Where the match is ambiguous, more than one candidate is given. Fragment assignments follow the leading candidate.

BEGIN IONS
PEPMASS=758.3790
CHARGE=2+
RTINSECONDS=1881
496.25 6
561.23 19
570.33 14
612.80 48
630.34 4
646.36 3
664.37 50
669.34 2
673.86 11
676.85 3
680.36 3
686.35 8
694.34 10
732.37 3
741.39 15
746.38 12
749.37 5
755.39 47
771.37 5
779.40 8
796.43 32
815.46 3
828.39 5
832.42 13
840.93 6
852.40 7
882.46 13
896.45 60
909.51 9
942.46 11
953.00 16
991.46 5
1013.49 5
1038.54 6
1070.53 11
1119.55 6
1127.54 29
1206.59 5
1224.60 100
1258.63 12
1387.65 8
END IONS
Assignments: no ion series assigned
Interpretation: none found
Precursor neutral mass: 1514.743 Da

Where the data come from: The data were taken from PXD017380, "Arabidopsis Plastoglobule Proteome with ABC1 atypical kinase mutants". Taxonomy: Arabidopsis thaliana. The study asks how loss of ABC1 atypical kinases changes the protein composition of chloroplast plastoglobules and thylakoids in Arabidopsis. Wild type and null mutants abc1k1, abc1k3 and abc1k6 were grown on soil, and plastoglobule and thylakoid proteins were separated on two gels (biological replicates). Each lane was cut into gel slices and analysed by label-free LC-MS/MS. Peptides were generated by digestion with trypsin. Spectrometer: Q Exactive.